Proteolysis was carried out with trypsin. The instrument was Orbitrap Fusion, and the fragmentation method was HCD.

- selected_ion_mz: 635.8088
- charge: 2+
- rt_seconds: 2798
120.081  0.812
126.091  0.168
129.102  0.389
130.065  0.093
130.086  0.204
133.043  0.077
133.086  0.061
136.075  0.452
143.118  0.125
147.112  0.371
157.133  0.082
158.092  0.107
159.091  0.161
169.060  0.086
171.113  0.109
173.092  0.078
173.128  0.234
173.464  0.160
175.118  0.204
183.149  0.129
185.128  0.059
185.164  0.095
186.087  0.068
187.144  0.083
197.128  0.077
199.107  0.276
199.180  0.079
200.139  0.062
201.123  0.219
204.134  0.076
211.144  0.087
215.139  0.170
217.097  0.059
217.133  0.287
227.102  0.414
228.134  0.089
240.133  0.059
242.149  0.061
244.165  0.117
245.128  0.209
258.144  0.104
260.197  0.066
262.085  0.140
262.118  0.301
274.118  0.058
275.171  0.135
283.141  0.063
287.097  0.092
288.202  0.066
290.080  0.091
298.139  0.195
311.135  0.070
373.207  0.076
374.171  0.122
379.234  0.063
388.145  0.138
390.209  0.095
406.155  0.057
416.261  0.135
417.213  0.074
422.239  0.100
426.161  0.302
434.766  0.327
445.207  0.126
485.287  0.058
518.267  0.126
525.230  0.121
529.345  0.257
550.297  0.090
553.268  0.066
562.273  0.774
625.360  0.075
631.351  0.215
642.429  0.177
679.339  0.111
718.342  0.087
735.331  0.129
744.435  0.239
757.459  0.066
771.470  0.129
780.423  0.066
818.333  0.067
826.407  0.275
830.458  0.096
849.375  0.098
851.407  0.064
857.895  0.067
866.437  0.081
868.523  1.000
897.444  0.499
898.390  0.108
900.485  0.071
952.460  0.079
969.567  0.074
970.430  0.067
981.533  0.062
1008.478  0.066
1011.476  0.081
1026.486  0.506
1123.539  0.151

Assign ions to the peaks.
147.112 → y1 +K
275.171 → y2 +Q
422.239 → y3 +F
550.297 → y4 +Q
679.339 → y5 +E
826.407 → y6 +F
897.444 → y7 +A
1026.486 → y8 +E
1123.539 → y9 +P
562.273 → y9++
245.128 → b2 +FP
374.171 → b3 +E
445.207 → b4 +A
849.375 → b7 +FEQ
129.102 → y1-H2O
130.086 → y1-NH3
258.144 → y2-NH3
1008.478 → y8-H2O
553.268 → y9-H2O++
217.133 → a2
417.213 → a4
298.139 → PEA internal
120.081 → immonium F

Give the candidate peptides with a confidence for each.
FPEAFEQFQK, secure, 99%

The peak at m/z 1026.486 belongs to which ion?
Peak m/z 1026.486 -> y8: the last 8 residues (EAFEQFQK), charge 1+.

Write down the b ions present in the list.
b2, b3, b4 and b7.

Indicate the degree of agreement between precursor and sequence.
Error 0.0 ppm vs. calculated m/z 635.8088.

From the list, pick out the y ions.
y1, y2, y3, y4, y5, y6, y7, y8 and y9.